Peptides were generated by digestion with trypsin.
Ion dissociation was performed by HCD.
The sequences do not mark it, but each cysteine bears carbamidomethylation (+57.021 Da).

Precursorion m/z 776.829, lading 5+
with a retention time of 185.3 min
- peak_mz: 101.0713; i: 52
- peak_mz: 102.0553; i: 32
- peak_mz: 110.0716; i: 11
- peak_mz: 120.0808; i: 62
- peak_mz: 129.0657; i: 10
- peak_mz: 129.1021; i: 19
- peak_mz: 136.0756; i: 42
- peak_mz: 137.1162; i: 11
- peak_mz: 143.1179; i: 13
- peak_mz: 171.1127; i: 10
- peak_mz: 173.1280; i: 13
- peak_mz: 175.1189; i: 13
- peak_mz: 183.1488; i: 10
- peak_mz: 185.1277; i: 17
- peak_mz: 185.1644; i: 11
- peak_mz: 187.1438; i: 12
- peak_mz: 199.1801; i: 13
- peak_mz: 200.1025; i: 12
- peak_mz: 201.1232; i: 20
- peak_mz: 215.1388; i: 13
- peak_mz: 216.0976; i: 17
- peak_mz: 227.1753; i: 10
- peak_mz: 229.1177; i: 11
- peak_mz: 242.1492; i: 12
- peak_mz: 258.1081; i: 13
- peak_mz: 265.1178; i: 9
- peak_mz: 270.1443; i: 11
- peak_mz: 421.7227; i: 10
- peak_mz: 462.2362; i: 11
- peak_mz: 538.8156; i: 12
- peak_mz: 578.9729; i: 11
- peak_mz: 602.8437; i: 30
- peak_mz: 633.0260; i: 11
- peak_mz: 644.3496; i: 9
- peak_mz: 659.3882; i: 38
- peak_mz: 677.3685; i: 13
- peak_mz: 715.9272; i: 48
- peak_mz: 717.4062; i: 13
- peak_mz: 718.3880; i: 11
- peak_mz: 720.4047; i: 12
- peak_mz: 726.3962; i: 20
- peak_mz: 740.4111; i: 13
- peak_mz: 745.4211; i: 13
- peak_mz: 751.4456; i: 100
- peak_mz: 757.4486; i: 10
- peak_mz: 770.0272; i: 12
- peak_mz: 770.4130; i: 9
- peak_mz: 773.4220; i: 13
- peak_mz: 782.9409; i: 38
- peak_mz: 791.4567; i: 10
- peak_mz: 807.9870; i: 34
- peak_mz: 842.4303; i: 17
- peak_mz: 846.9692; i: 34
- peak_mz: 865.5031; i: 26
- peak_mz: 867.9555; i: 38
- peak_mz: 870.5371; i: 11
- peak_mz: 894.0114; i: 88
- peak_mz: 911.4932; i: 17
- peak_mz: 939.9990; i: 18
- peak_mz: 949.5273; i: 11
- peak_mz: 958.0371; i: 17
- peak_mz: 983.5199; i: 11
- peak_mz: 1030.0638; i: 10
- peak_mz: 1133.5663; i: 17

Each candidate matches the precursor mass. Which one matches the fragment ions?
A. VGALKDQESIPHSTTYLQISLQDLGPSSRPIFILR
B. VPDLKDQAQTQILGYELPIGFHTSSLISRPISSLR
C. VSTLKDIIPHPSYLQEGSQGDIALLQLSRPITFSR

Answer: C, VSTLKDIIPHPSYLQEGSQGDIALLQLSRPITFSR.

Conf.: confident, 99%
Fragment ions: 175.12 [y1], 720.40 [y6], 538.82 [y9^2], 602.84 [y10^2], 659.39 [y11^2], 715.93 [y12^2], 751.45 [y13^2], 807.99 [y14^2], 865.50 [y15^2], 894.01 [y16^2], 958.04 [y17^2], 1030.06 [y19^2], 757.45 [b7], 870.54 [b8], 726.40 [b13^2], 782.94 [b14^2], 846.97 [b15^2], 911.49 [b16^2], 940.00 [b17^2], 983.52 [b18^2], 1133.57 [b21^2], 949.53 [y17-NH3^2], 270.14 [b3-H2O], 740.41 [b7-NH3], 773.42 [precursor-NH3^5], 173.13 [int(LS-CO)], 185.13 [int(IA)], 187.14 [int(TL-CO)], 199.18 [int(II-CO)], 201.12 [int(LS)], 215.14 [int(TL)], 216.10 [int(SQ)], 227.18 [int(II)], 229.12 [int(DI)], 242.15 [int(LQ)], 258.11 [int(QE)], 101.07 [imm Q], 102.06 [imm E], 110.07 [imm H], 120.08 [imm F], 136.08 [imm Y]